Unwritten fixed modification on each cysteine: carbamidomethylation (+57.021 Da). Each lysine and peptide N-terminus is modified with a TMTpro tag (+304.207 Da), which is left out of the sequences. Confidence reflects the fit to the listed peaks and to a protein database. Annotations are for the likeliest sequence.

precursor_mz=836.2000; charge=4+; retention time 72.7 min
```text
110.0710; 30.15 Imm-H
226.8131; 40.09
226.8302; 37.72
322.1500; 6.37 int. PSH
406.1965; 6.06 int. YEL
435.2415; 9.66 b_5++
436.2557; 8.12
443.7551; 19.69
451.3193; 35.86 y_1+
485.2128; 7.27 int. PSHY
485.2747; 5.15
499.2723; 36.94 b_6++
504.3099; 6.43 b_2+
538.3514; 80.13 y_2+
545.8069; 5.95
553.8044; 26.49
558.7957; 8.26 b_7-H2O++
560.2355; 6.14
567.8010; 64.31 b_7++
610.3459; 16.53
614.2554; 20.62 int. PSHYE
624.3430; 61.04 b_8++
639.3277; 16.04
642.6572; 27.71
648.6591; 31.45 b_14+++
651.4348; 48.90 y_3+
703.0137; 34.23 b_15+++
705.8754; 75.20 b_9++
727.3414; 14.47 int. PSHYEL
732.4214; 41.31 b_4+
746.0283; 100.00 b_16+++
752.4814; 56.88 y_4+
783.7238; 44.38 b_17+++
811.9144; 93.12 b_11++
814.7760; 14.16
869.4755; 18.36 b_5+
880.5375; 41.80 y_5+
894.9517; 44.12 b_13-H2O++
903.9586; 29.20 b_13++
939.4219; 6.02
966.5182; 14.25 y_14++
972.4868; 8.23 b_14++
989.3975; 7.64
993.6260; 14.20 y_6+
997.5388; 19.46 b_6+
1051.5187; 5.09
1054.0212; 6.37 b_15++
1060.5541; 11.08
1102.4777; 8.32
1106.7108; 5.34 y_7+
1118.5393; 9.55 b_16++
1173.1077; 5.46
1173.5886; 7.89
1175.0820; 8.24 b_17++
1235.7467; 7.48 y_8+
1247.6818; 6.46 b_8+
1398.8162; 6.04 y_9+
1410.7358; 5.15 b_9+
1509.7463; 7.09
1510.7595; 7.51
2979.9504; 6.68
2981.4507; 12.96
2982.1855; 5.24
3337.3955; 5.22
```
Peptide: QALDHQHLYPDPSHYELLQTLSK - secure
Chemical formula: C139[13C]14H235N35[15N]4O44
Calculated mass: 3340.7701 Da
Error: +0.2 ppm
Explained intensity: 78%
Cleavages seen: 18 of 22
Source protein: Histidinol-phosphate aminotransferase (hisC, P60998)
Position in protein: 53-75
Precursor neutral mass: 3340.771 Da

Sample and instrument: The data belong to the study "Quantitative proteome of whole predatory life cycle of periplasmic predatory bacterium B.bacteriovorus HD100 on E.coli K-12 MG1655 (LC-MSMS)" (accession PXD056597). Species sampled: Bdellovibrio bacteriovorus HD100. Conditions of this sample: strain: HD100 and K-12 MG1655; material: cell pellet; genotype: wild type; medium: Ca/HEPES buffer. The proteins underwent trypsin digestion. The spectra were recorded on Orbitrap Fusion Lumos.